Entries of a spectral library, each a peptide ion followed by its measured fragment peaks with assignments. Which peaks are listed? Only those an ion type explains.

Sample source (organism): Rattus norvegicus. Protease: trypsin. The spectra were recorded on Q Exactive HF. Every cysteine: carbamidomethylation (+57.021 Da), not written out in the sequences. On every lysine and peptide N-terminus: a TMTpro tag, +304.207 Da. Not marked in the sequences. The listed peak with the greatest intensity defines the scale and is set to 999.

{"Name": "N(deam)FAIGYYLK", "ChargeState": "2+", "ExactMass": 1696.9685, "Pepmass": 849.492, "ms2": [[120.081, 272, "imm(F)"], [136.076, 279, "imm(Y)"], [305.214, 341, "whole tag"], [420.241, 999, "b1"], [451.320, 931, "y1"], [564.404, 386, "y2"], [567.309, 179, "b2"], [610.354, 58, "a3"], [638.347, 332, "b3"], [723.435, 99, "a4"], [727.468, 278, "y3"], [751.431, 271, "b4"], [808.450, 187, "b5"], [840.484, 97, "prec-H2O++"], [890.530, 122, "y4"], [943.522, 87, "a6"], [947.552, 487, "y5"], [971.516, 252, "b6"], [1060.636, 167, "y6"], [1106.577, 75, "a7"], [1131.673, 119, "y7"], [1134.577, 235, "b7"], [1247.655, 141, "b8"], [1278.743, 447, "y8"]]}
Chance of being right: 0.99

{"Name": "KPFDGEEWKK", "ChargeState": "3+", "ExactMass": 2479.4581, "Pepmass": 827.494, "ms2": [[120.081, 88, "imm(F)"], [305.214, 385, "whole tag"], [451.320, 324, "y1"], [709.521, 158, "a1"], [737.517, 999, "b1"], [883.622, 136, "y2"], [1069.702, 203, "y3"], [1096.665, 685, "b4"], [1198.743, 114, "y4"], [1282.727, 63, "b6"], [1384.809, 270, "y6"], [1411.772, 182, "b7"], [1499.831, 58, "y7"], [1743.955, 751, "y9"], [2030.154, 125, "b9"]]}
Chance of being right: 0.99

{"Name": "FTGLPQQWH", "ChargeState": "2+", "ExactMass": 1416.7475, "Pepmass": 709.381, "ms2": [[110.071, 414, "imm(H)"], [120.081, 66, "imm(F)"], [156.077, 653, "y1"], [159.092, 235, "imm(W)"], [198.124, 29, "int PQ-CO"], [226.119, 177, "int PQ"], [257.124, 18, "int QQ"], [287.150, 15, "int QW-CO"], [305.214, 86, "whole tag"], [315.145, 17, "int QW"], [324.145, 53, "y2-H2O"], [342.156, 152, "y2"], [354.177, 177, "int PQQ"], [424.288, 34, "a1"], [452.204, 30, "y3-H2O"], [452.283, 121, "b1"], [453.188, 65, "y3-NH3"], [470.214, 25, "y3"], [540.257, 45, "int PQQW"], [553.331, 75, "b2"], [581.246, 14, "y4-NH3"], [592.341, 21, "b3-H2O"], [610.352, 386, "b3"], [678.300, 31, "y5-NH3"], [695.327, 164, "y5"], [695.441, 329, "a4"], [700.868, 24, "prec-NH3++"], [723.436, 999, "b4"], [820.490, 17, "b5"], [848.407, 16, "y7-NH3"], [920.552, 45, "a6"], [948.547, 192, "b6"], [1048.610, 44, "a7"], [1076.607, 135, "b7"], [1234.692, 23, "a8"], [1262.680, 15, "b8"], [1417.752, 36, "prec"]]}
Chance of being right: 0.99

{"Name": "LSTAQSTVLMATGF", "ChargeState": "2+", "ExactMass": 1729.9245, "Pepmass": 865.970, "ms2": [[120.081, 72, "imm(F)"], [145.097, 28, "int TA-CO"], [155.081, 14, "int TA-H2O"], [159.076, 53, "int TG"], [166.086, 88, "y1"], [173.092, 62, "int TA"], [173.128, 14, "int TV-CO"], [175.090, 21, "int MA-CO"], [185.165, 13, "int VL-CO"], [200.103, 53, "int AQ"], [201.123, 17, "int TV"], [203.085, 30, "int MA"], [213.160, 19, "int VL"], [217.137, 45, "int LM-CO"], [223.108, 93, "y2"], [245.132, 51, "int LM"], [286.122, 22, "int MAT-H2O"], [301.150, 14, "int TAQ"], [304.133, 33, "int MAT"], [305.214, 25, "whole tag"], [306.145, 14, "y3-H2O"], [316.169, 22, "int LMA"], [324.156, 61, "y3"], [377.182, 66, "y4-H2O"], [390.303, 19, "a1"], [395.193, 22, "y4"], [417.217, 12, "int LMAT"], [418.299, 110, "b1"], [505.331, 73, "b2"], [508.222, 24, "y5-H2O"], [588.368, 79, "b3-H2O"], [606.378, 228, "b3"], [649.421, 26, "a4"], [659.405, 235, "b4-H2O"], [677.415, 635, "b4"], [777.480, 37, "a5"], [787.463, 49, "b5-H2O"], [805.474, 678, "b5"], [874.495, 356, "b6-H2O"], [892.506, 236, "b6"], [965.560, 25, "a7"], [975.543, 999, "b7-H2O"], [993.554, 264, "b7"], [1064.629, 49, "a8"], [1074.611, 889, "b8-H2O"], [1092.623, 318, "b8"], [1177.715, 13, "a9"], [1187.698, 18, "b9-H2O"], [1205.707, 209, "b9"], [1336.747, 28, "b10"]]}
Chance of being right: 0.99

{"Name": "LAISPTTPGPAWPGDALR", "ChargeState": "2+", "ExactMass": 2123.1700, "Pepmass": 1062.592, "ms2": [[175.119, 151, "y1"], [305.214, 150, "whole tag"], [323.171, 34, "int PGPA"], [359.240, 472, "y3"], [390.303, 203, "a1"], [418.298, 656, "b1"], [461.340, 43, "a2"], [489.335, 785, "b2"], [509.250, 54, "int PGPAW"], [574.424, 115, "a3"], [602.419, 711, "b3"], [611.314, 84, "y6-NH3"], [628.341, 370, "y6"], [661.456, 55, "a4"], [671.441, 79, "b4-H2O"], [689.451, 680, "b4"], [797.394, 28, "y7-NH3"], [814.420, 120, "y7"], [887.551, 115, "b6"], [960.605, 51, "a7"], [970.589, 113, "b7-H2O"], [982.510, 106, "y9"], [988.599, 273, "b7"], [1039.531, 69, "y10"], [1119.558, 71, "y11-NH3"], [1136.584, 863, "y11"], [1142.674, 51, "b9"], [1237.633, 124, "y12"], [1310.764, 59, "b11"], [1338.681, 92, "y13"], [1417.723, 31, "y14-H2O"], [1435.732, 999, "y14"], [1468.850, 34, "a12"], [1496.843, 72, "b12"], [1504.751, 80, "y15-H2O"], [1522.764, 884, "y15"], [1635.848, 341, "y16"], [1706.885, 518, "y17"]]}
Chance of being right: 0.99